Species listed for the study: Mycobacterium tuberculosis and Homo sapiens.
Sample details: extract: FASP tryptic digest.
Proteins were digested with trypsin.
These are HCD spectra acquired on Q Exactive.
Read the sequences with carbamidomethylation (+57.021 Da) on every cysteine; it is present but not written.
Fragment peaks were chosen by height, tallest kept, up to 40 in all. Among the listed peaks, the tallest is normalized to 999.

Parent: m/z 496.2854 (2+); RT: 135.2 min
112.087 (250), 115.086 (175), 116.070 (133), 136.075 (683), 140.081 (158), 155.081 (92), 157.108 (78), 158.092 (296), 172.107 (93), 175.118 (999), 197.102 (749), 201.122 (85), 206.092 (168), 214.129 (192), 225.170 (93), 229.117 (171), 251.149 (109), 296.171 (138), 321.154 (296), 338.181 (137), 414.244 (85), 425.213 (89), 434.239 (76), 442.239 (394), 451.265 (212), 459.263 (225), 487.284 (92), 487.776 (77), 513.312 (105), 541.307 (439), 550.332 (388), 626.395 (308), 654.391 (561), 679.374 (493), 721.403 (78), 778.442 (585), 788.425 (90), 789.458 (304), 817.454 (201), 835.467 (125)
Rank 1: GRVEVLYR
How sure: 99%
PTMs: none; Error: -4.9 ppm; Matched intensity: 87%; Cleavages seen: 6 of 7; Neutral mass: 990.556 Da; Order not shown by the fragments: G1-R2
Fragment matches: 175.12 y_1, 197.10 b_2-NH3, 136.08 Imm-Y, 778.44 y_6, 654.39 b_6, 679.37 y_5, 541.31 b_5, 442.24 b_4, 550.33 y_4, 626.40 a_6, 789.46 a_7, 321.15 y_2-NH3, 158.09 y_1-NH3, 112.09 Imm-R-NH3, 459.26 y_7-NH3 2+, 451.27 y_3, 817.45 b_7, 214.13 b_2, 229.12 internal-VE, 296.17 b_3-NH3, 338.18 y_2, 513.31 a_5, 487.28 parent-H2O 2+, 425.21 b_4-NH3, 201.12 internal-VE-CO, 414.24 a_4, 157.11 y_1-H2O, 487.78 parent-NH3 2+, 434.24 y_3-NH3